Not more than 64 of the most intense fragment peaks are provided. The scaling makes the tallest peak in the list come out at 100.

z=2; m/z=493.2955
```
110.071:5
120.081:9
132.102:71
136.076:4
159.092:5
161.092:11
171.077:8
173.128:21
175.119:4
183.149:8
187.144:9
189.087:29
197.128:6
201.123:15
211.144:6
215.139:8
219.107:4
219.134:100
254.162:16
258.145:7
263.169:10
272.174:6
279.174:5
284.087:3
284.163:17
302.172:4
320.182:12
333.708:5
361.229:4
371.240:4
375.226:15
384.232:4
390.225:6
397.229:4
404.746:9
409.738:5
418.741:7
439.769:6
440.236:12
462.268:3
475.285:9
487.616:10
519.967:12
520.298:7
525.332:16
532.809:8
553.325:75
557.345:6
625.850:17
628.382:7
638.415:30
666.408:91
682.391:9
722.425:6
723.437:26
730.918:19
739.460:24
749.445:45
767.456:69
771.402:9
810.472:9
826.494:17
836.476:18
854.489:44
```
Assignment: RPWILTSL
Certainty: 99%
Alternatives: nothing close
PTMs: none; Elemental formula: C47H76N12O11; Theoretical neutral mass: 984.5757 Da; Matched intensity: 72%; Backbone bonds with an ion: 6 of 7; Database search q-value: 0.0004; Protein: Coatomer subunit alpha (Copa, Q8CIE6); Location: 21-28; Species: Mus musculus; Precursor neutral mass: 984.576 Da; Specificity: one end was not made by the enzyme
Peaks accounted for: y1 = 132.102 | y2 = 219.134 | y3 = 320.182 | b2 = 254.162 | b3 = 440.236 | b4 = 553.325 | b5 = 666.408 | b5^2 = 333.708 | b6 = 767.456 | b6^2 = 384.232 | b7 = 854.489 | y2-H2O = 201.123 | y3-H2O = 302.172 | b6-H2O = 749.445 | b6-H2O^2 = 375.226 | b7-H2O = 836.476 | b7-H2O^2 = 418.741 | a4 = 525.332 | a5 = 638.415 | a6 = 739.460 | a7 = 826.494 | int TS-CO = 161.092 | int TS-H2O = 171.077 | int LT-CO = 187.144 | int TS = 189.087 | int LT-H2O = 197.128 | int LT = 215.139 | immonium W = 159.092

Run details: The specimen is from Mus musculus. Digestion enzyme: trypsin. MS/MS on Orbitrap Exploris 480, fragmentation by HCD.